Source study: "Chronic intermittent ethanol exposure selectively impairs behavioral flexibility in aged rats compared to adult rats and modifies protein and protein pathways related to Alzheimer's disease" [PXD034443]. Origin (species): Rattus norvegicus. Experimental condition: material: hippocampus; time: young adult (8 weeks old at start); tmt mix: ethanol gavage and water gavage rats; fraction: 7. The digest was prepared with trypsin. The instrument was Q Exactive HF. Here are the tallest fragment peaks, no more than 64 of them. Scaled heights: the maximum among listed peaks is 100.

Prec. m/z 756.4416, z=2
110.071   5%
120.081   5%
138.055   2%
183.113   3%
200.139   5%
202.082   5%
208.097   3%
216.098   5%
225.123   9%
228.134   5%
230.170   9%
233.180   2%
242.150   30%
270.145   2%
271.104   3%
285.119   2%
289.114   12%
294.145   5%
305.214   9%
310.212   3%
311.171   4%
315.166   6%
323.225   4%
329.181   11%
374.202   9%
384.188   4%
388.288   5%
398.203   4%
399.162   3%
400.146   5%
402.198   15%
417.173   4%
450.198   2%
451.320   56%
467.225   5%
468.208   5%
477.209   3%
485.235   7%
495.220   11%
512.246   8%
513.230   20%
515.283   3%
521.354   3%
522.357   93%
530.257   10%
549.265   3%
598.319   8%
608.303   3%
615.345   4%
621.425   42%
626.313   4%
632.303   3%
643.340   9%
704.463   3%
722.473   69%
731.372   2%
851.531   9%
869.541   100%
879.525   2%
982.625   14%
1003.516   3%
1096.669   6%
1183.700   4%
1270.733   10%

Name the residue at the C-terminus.
Lysine [K].

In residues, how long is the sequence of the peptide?
The peptide is 11 residues long.

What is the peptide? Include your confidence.
1. LQSSNIFTVAK(tmtpro) | almost certain, 99%

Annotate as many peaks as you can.
y5 at 869.541, y2 at 522.357, y4 at 722.473, y1 at 451.320, y3 at 621.425, b2 at 242.150, b5-NH3 at 513.230, internal-SSNI at 402.198, y6 at 982.625, internal-SSN at 289.114, b3 at 329.181, b5 at 530.257, y9 at 1270.733, b2-NH3 at 225.123, cleaved tag at 305.214, y5-H2O at 851.531, b6 at 643.340, b5-H2O at 512.246, y7 at 1096.669, internal-SNI at 315.166, internal-SN at 202.082, internal-NI-CO at 200.139, internal-QS at 216.098, internal-NI at 228.134, imm. F at 120.081, b3-H2O at 311.171, b4-H2O at 398.203, a6 at 615.345, y8 at 1183.700, b6-NH3 at 626.313, internal-QSSN at 417.173, y4-H2O at 704.463, internal-SSN-H2O at 271.104

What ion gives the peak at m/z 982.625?
The signal at m/z 982.625 corresponds to y6, namely the last 6 residues (IFTVAK), charge 1+.

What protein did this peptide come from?
AP-1 complex subunit beta-1 (Ap1b1, P52303), residues 880 to 890.

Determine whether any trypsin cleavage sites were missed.
No.